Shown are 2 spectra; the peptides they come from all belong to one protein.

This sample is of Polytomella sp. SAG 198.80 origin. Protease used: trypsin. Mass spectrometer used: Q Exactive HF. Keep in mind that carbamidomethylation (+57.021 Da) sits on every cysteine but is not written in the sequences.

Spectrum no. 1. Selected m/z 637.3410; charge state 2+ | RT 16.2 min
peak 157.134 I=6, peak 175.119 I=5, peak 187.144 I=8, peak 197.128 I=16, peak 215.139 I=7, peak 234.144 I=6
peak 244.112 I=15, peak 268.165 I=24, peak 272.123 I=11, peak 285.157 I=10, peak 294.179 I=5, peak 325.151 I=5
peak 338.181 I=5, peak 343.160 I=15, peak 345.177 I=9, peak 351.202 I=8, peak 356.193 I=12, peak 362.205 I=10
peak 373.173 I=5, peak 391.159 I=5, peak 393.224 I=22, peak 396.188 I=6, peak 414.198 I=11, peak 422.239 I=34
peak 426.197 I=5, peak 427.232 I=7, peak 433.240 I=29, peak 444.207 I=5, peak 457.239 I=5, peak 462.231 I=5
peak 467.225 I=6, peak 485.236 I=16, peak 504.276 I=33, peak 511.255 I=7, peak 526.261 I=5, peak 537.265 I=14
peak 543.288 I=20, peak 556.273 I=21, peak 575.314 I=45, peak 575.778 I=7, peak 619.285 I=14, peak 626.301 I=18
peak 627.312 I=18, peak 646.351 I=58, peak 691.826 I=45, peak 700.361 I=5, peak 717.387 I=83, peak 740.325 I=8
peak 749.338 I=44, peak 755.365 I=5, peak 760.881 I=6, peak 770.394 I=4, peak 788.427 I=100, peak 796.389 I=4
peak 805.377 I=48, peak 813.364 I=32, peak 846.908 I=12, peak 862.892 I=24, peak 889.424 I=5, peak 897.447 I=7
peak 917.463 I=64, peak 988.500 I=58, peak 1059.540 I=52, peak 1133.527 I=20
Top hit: LTAAEAAAAAAQSK, firm
Peaks accounted for:
a2 187.144
b2-18 197.128
b2 215.139
y2 234.144
b3-18 268.165
AAE internal 272.123
AAAA internal 285.157
AAEA internal 343.160
y3-17 345.177
y3 362.205
TAAE internal 373.173
y4 433.240
y5 504.276
y6 575.314
y7 646.351
y8-17 700.361
y8 717.387
y9 788.427
y10 917.463
y11 988.500
y12 1059.540

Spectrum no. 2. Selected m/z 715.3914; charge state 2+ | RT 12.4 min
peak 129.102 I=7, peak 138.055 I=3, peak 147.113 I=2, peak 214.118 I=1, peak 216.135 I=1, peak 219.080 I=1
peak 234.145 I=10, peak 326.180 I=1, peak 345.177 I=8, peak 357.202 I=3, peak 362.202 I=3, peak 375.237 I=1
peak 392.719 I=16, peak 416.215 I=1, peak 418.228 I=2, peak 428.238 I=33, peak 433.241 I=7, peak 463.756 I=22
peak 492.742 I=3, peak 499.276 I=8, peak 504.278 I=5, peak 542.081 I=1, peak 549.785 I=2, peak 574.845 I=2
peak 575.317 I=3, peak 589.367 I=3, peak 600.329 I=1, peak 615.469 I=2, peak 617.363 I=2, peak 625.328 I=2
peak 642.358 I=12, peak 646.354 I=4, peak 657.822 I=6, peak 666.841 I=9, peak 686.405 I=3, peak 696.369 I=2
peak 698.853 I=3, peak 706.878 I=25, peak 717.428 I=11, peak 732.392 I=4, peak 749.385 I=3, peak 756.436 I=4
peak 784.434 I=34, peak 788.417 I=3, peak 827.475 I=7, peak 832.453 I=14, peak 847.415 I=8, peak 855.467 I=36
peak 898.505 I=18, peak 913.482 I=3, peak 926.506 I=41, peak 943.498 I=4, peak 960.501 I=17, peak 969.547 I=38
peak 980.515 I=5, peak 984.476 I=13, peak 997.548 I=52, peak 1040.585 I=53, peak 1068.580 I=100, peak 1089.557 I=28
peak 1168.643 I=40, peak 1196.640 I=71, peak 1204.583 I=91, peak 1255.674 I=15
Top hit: RLTAAEAAAAAAQSK, firm
Peaks accounted for:
y1-18 129.102
y1 147.113
AAA internal 214.118
y2-18 216.135
y2 234.145
y3-17 345.177
b7(2+) 357.202
y3 362.202
b8(2+) 392.719
y4-17 416.215
b9(2+) 428.238
y4 433.241
b10(2+) 463.756
b11(2+) 499.276
y5 504.278
y6 575.317
b6-17 625.328
b6 642.358
y7 646.354
b7-17 696.369
parent-17(2+) 706.878
a8 756.436
b8 784.434
a9 827.475
b9 855.467
a10 898.505
b10 926.506
a11 969.547
b11-17 980.515
b11 997.548
a12 1040.585
b12 1068.580
a13 1168.643
b13 1196.640
y14-18 1255.674

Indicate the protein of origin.
Peroxisomal biogenesis factor 11 (PPAR00522_LOCUS13020, A0A7S0YFR0, Polytomella parva).

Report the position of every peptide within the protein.
RLTAAEAAAAAAQSK (172-186), LTAAEAAAAAAQSK (173-186).

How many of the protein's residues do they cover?
The protein has 243 residues and they cover 15 of them (6%).